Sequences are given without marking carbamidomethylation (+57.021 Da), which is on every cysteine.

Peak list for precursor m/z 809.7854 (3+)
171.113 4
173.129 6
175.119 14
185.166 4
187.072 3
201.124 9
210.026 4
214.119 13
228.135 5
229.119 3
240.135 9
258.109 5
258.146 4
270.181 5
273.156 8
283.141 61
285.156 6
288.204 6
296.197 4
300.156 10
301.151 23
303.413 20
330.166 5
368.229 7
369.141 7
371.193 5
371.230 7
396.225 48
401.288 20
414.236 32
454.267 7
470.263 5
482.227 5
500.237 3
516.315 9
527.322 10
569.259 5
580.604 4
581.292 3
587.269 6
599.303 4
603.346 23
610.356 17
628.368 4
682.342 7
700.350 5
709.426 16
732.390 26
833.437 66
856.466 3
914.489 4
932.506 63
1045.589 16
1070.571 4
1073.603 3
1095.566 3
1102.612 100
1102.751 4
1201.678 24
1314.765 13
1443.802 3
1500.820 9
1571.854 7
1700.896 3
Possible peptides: {"(carb)-IGSLLTVEAGELVGIVTESDLIR": "85%"}
Monoisotopic mass: 2426.3268 Da
Intensity explained: 85%
Cleavages seen: 21 of 22
Organism: Candidatus Nitrospira
Measured neutral mass: 2426.334 Da
Order not fixed by the main ion series: I1-G2
Peak assignments: 171.113 -> GI internal | 173.129 -> SL-CO internal | 175.119 -> y1 | 187.072 -> GE internal | 201.124 -> SL internal | 214.119 -> b2 | 229.119 -> VE internal | 240.135 -> GSL-H2O internal | 258.109 -> EAG internal | 258.146 -> GSL internal | 270.181 -> LVG internal | 273.156 -> a3 | 283.141 -> b3-H2O | 288.204 -> y2 | 300.156 -> VEA internal | 301.151 -> b3 | 330.166 -> TVE internal | 371.193 -> AGEL internal | 371.230 -> GSLL internal | 396.225 -> b4-H2O | 401.288 -> y3 | 414.236 -> b4 | 516.315 -> y4 | 527.322 -> b5 | 603.346 -> y5 | 610.356 -> b6-H2O | 628.368 -> b6 | 709.426 -> b7-H2O | 732.390 -> y6 | 833.437 -> y7 | 914.489 -> y8-H2O | 932.506 -> y8 | 1045.589 -> y9 | 1095.566 -> b11-H2O | 1102.612 -> y10 | 1201.678 -> y11 | 1314.765 -> y12 | 1443.802 -> y13 | 1500.820 -> y14 | 1571.854 -> y15 | 1700.896 -> y16

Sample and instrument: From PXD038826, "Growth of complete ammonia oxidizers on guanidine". Origin (species): Candidatus Nitrospira inopinata. Proteins were proteolysed with trypsin. Fragmentation: HCD; instrument: Q Exactive HF.